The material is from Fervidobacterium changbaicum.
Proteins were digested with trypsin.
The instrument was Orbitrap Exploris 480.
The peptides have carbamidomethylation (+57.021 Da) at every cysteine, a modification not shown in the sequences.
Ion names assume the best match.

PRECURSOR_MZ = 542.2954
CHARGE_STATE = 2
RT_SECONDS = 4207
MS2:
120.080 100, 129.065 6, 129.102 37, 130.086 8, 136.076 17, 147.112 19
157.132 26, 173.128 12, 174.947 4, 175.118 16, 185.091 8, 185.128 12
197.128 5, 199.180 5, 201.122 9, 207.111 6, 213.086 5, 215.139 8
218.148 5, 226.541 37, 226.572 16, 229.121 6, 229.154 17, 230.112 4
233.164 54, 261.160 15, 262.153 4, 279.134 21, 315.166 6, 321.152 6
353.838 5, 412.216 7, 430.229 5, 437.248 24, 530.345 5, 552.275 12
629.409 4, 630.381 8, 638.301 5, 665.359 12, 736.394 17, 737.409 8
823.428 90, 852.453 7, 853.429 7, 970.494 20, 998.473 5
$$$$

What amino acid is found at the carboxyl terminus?
R (arginine).

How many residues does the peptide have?
It contains 9 residues.

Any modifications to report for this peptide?
None.

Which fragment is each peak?
mz,ion
175.118,y1
437.248,y3
552.275,y4
665.359,y5
736.394,y6
823.428,y7
412.216,y7++
970.494,y8
261.160,b2
321.152,y2-NH3
233.164,a2
157.132,internal-AI-CO
185.128,internal-AI
120.080,imm F
136.076,imm Y

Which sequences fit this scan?
LFSAIDVYR (99%)

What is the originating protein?
Glycosyl transferase family 1 (CBS1_00240, A0ABX5QPF0), residues 237 to 245.

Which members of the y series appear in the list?
y1, y3, y4, y5, y6, y7 and y8.

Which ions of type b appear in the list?
b2.

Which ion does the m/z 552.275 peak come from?
It is y4 at m/z 552.275: the last 4 residues (DVYR), charge 1+.